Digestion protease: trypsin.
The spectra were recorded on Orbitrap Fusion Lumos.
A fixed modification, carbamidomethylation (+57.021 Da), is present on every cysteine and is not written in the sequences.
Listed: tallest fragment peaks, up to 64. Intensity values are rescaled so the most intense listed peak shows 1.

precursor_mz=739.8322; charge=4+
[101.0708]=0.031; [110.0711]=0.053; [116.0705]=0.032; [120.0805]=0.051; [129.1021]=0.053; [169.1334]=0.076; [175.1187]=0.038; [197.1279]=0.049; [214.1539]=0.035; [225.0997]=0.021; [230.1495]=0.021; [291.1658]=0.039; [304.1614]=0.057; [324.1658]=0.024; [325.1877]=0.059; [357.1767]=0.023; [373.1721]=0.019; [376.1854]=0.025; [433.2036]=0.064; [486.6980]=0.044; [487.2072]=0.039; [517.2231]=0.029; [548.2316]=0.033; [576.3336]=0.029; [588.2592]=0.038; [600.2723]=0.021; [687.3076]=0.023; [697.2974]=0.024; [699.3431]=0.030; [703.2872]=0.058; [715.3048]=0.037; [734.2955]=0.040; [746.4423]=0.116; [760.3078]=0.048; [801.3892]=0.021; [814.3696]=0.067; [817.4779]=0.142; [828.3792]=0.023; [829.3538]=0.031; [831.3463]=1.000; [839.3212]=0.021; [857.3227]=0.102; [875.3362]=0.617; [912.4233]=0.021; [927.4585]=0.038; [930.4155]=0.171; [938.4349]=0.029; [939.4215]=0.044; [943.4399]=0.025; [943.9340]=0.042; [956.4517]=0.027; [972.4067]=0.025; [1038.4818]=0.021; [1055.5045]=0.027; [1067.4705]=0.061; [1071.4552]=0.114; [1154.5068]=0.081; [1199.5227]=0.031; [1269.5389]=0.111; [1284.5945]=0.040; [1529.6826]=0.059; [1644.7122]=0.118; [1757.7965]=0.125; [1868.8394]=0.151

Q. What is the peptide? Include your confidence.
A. KEDGSADGDPVQIDFIDSHVPGEDEER 99%

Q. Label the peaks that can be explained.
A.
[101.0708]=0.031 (immonium Q); [110.0711]=0.053 (immonium H); [116.0705]=0.032 (?); [120.0805]=0.051 (immonium F); [129.1021]=0.053 (?); [169.1334]=0.076 (int PV-CO); [175.1187]=0.038 (y1); [197.1279]=0.049 (int PV); [214.1539]=0.035 (?); [225.0997]=0.021 (int SH); [230.1495]=0.021 (a2); [291.1658]=0.039 (?); [304.1614]=0.057 (y2); [324.1658]=0.024 (int SHV); [325.1877]=0.059 (int PVQ); [357.1767]=0.023 (int QID); [373.1721]=0.019 (b3); [376.1854]=0.025 (int IDF); [433.2036]=0.064 (y3); [486.6980]=0.044 (b10^2); [487.2072]=0.039 (?); [517.2231]=0.029 (b5); [548.2316]=0.033 (y4); [576.3336]=0.029 (?); [588.2592]=0.038 (b6); [600.2723]=0.021 (?); [687.3076]=0.023 (?); [697.2974]=0.024 (?); [699.3431]=0.030 (?); [703.2872]=0.058 (b7); [715.3048]=0.037 (?); [734.2955]=0.040 (y6); [746.4423]=0.116 (?); [760.3078]=0.048 (b8); [801.3892]=0.021 (?); [814.3696]=0.067 (?); [817.4779]=0.142 (?); [828.3792]=0.023 (?); [829.3538]=0.031 (?); [831.3463]=1.000 (y7); [839.3212]=0.021 (?); [857.3227]=0.102 (b9-H2O); [875.3362]=0.617 (b9); [912.4233]=0.021 (?); [927.4585]=0.038 (?); [930.4155]=0.171 (y8); [938.4349]=0.029 (?); [939.4215]=0.044 (?); [943.4399]=0.025 (y16^2); [943.9340]=0.042 (y16^2+i); [956.4517]=0.027 (?); [972.4067]=0.025 (?); [1038.4818]=0.021 (?); [1055.5045]=0.027 (?); [1067.4705]=0.061 (y9); [1071.4552]=0.114 (b11); [1154.5068]=0.081 (y10); [1199.5227]=0.031 (b12); [1269.5389]=0.111 (y11); [1284.5945]=0.040 (?); [1529.6826]=0.059 (y13); [1644.7122]=0.118 (y14); [1757.7965]=0.125 (y15); [1868.8394]=0.151 (y16-NH3)

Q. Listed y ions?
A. y1, y2, y3, y4, y6, y7, y8, y9, y10, y11, y13, y14, y15 and y16.

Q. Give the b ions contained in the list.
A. b3, b5, b6, b7, b8, b9, b10, b11 and b12.